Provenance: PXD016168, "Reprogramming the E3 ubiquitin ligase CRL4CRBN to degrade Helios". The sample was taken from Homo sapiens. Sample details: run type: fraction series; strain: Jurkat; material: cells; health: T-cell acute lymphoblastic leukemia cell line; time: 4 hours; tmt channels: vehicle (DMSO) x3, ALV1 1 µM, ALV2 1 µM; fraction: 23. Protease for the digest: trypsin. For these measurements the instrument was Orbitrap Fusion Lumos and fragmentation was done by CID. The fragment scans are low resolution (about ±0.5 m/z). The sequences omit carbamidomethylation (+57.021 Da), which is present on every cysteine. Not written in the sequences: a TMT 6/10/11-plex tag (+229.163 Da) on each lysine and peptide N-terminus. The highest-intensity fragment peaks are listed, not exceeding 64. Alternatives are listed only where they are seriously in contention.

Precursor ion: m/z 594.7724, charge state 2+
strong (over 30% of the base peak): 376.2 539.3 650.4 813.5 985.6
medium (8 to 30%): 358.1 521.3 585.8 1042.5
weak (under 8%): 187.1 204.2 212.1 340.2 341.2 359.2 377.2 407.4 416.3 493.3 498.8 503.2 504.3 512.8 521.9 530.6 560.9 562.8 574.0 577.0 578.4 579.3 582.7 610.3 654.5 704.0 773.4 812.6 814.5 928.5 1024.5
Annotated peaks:
- 204.2: y_2
- 376.2: y_4
- 539.3: y_5
- 610.3: y_6
- 416.3: b_2
- 579.3: b_3
- 650.4: b_4
- 813.5: b_5
- 928.5: b_6
- 985.6: b_7
- 1042.5: b_8
- 358.1: y_4-H2O
- 521.3: y_5-H2O
- 1024.5: b_8-H2O
- 585.8: prec-H2O(2+)
- 377.2: y_4 isotope
- 814.5: b_5 isotope
Ranked matches: {"ADYAYN[Deamidated]GGQ": 0.99}
Calculated mass: 1187.5298 Da; Mass error: +0.4 ppm; Matched intensity: 88%; Bonds covered: 7 of 8; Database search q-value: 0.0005; Source protein: Protein unc-119 homolog B (UNC119B, A6NIH7); Residues: 243-251; Organism: Homo sapiens; Observed mass: 1187.530 Da; Residues the ladder does not order: A1-D2